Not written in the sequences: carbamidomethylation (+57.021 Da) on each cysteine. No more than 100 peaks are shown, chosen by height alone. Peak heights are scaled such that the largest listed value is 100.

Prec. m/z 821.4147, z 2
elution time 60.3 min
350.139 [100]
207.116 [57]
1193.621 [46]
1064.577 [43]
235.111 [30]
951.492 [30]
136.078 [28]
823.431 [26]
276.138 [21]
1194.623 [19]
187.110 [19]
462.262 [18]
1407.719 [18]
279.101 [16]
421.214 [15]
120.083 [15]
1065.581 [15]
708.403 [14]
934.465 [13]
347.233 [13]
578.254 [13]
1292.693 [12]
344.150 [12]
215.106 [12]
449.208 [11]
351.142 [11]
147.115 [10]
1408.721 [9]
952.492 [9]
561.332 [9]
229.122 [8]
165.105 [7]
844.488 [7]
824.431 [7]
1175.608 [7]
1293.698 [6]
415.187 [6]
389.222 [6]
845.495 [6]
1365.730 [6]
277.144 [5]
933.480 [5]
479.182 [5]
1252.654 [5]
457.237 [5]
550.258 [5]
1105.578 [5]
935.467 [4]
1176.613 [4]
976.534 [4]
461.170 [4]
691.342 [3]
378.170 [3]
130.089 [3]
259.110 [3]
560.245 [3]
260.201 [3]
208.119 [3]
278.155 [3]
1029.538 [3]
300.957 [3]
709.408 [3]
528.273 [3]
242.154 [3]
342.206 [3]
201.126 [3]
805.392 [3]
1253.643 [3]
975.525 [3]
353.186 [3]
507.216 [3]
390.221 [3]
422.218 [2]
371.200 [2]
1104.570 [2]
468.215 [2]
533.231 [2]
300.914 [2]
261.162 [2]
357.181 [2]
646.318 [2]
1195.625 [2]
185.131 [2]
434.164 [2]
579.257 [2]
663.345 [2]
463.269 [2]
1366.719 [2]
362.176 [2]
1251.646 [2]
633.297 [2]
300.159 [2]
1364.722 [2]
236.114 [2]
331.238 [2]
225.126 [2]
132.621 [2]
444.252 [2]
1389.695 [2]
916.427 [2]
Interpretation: AYDVELQDFVDSIK
Reliability: 99%
PTMs: none
Formula: C74H112N16O26
Monoisotopic mass: 1640.7934 Da
Share of listed intensity explained: 84%
Protein match: Inositol 2-dehydrogenase/D-chiro-inositol 3-dehydrogenase (iolG, A0A2X0QQ73)
Protein positions: 279-292
Species: Brochothrix thermosphacta
Marked peaks:
- 147.115: y1
- 260.201: y2
- 347.233: y3
- 462.262: y4
- 561.332: y5
- 708.403: y6
- 823.431: y7
- 951.492: y8
- 1064.577: y9
- 1193.621: y10
- 1292.693: y11
- 1407.719: y12
- 235.111: b2
- 350.139: b3
- 449.208: b4
- 578.254: b5
- 691.342: b6
- 130.089: y1-NH3
- 444.252: y4-H2O
- 933.480: y8-H2O
- 934.465: y8-NH3
- 1175.608: y10-H2O
- 560.245: b5-H2O
- 207.116: a2
- 421.214: a4
- 550.258: a5
- 663.345: a6
- 187.110: internal DV-CO
- 201.126: internal SI
- 215.106: internal DV
- 229.122: internal VE
- 242.154: internal LQ
- 279.101: internal YD
- 342.206: internal VEL
- 344.150: internal DVE
- 353.186: internal ELQ-H2O
- 357.181: internal LQD
- 362.176: internal DFV
- 371.200: internal ELQ
- 378.170: internal YDV
- 457.237: internal DVEL
- 507.216: internal YDVE
- 120.083: immonium F
- 136.078: immonium Y
- 208.119: a2 iso1
- 236.114: b2 iso1
- 351.142: b3 iso1
- 422.218: a4 iso1
- 463.269: y4 iso1
- 579.257: b5 iso1
- 709.408: y6 iso1
- 824.431: y7 iso1
- 935.467: y8-NH3 iso1
- 952.492: y8 iso1
- 1065.581: y9 iso1
- 1176.613: y10-H2O iso1
- 1194.623: y10 iso1
- 1195.625: y10 iso2
- 1293.698: y11 iso1
- 1408.721: y12 iso1
Probable co-eluting peptide: FQLFEMPSETVLAK (2+, m/z 820.44): b2 276.138, y3 331.238, b3 389.222, y8 844.488, y10 1104.570, y11 1251.646

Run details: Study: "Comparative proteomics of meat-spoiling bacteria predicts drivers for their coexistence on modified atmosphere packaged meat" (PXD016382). Sample conditions: material: bacterial cells; medium: meat simulation medium; time: exponential growth phase. Protein digestion was performed with trypsin. Instrument and fragmentation method: Q Exactive HF-X, HCD.